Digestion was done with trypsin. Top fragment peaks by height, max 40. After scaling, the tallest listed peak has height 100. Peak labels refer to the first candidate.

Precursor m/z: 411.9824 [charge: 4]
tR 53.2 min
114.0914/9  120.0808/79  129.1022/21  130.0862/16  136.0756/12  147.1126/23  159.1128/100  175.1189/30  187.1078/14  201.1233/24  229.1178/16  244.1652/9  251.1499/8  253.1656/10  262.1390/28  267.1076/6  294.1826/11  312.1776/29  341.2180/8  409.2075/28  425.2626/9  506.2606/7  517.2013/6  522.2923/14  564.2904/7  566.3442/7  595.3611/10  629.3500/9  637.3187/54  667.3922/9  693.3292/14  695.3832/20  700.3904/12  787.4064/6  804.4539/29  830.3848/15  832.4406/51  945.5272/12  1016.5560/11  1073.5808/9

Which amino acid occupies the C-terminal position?
Arginine, symbol R.

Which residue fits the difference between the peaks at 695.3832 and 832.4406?
The peaks are 137.0574 apart, matching histidine (H) with residue mass 137.0589.

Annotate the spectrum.
175.1189 (y1+); 312.1776 (y2+); 425.2626 (y3+); 629.3500 (y5+); 700.3904 (y6+); 566.3442 (b5+); 695.3832 (b6+); 832.4406 (b7+); 945.5272 (b8+); 1016.5560 (b9+); 1073.5808 (b10+); 253.1656 (b2-NH3+); 667.3922 (a6+); 120.0808 (Imm-F)

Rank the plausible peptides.
LRPAQEHLAGFIHR, probability 99%

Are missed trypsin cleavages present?
Count: 0.

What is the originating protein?
Prohormone-4 (G4LZA8), residues 81 to 94.

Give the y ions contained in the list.
y1, y2, y3, y5 and y6.

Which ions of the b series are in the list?
b5, b6, b7, b8, b9 and b10.